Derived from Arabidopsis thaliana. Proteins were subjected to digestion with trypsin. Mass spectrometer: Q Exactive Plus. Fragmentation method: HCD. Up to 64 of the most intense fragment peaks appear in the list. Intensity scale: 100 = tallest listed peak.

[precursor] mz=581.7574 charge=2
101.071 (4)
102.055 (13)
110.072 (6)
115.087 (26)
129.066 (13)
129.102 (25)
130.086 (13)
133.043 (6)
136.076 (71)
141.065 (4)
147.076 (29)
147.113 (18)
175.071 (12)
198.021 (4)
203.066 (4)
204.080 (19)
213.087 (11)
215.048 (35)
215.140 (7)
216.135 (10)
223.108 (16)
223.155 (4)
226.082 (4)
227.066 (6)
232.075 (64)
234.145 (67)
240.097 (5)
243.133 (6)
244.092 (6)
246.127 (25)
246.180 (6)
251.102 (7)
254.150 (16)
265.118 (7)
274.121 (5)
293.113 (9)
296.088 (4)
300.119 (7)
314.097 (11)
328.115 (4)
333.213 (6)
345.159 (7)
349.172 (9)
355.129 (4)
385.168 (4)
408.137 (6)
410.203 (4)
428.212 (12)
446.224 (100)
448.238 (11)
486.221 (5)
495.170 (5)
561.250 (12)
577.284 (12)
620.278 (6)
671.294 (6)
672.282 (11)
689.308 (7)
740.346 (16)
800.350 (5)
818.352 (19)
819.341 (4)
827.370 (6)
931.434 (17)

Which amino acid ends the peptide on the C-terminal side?
Lysine [K].

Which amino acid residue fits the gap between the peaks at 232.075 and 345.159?
Peak-to-peak difference 113.084; matches leucine or isoleucine (L/I), residue mass 113.084.

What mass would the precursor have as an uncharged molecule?
1161.500 Da; that is (m/z − 1.00728) times 2.

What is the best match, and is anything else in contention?
* AC[+57.0215]LEQDPDSK, 0.99

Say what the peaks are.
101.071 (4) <imm Q>
102.055 (13) <imm E>
110.072 (6) <?>
115.087 (26) <?>
129.066 (13) <?>
129.102 (25) <y(1)-H2O>
130.086 (13) <y(1)-NH3>
133.043 (6) <imm C(cam)>
136.076 (71) <?>
141.065 (4) <?>
147.076 (29) <?>
147.113 (18) <y(1)>
175.071 (12) <int DS-CO>
198.021 (4) <?>
203.066 (4) <int DS>
204.080 (19) <a(2)>
213.087 (11) <int DP>
215.048 (35) <?>
215.140 (7) <int LE-CO>
216.135 (10) <y(2)-H2O>
223.108 (16) <?>
223.155 (4) <?>
226.082 (4) <?>
227.066 (6) <?>
232.075 (64) <b(2)>
234.145 (67) <y(2)>
240.097 (5) <?>
243.133 (6) <int LE>
244.092 (6) <int QD>
246.127 (25) <int C[+57.0215]L-CO>
246.180 (6) <?>
251.102 (7) <?>
254.150 (16) <?>
265.118 (7) <?>
274.121 (5) <int C[+57.0215]L>
293.113 (9) <?>
296.088 (4) <?>
300.119 (7) <int PDS>
314.097 (11) <?>
328.115 (4) <int DPD>
333.213 (6) <?>
345.159 (7) <b(3)>
349.172 (9) <y(3)>
355.129 (4) <?>
385.168 (4) <?>
408.137 (6) <?>
410.203 (4) <?>
428.212 (12) <y(4)-H2O>
446.224 (100) <y(4)>
448.238 (11) <?>
486.221 (5) <int LEQD>
495.170 (5) <?>
561.250 (12) <y(5)>
577.284 (12) <?>
620.278 (6) <?>
671.294 (6) <y(6)-H2O>
672.282 (11) <y(6)-NH3>
689.308 (7) <y(6)>
740.346 (16) <?>
800.350 (5) <?>
818.352 (19) <y(7)>
819.341 (4) <?>
827.370 (6) <?>
931.434 (17) <y(8)>

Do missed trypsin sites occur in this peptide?
No missed cleavages.

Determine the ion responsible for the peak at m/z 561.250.
That peak, m/z 561.250, is y(5): the last 5 residues (DPDSK), charge 1+.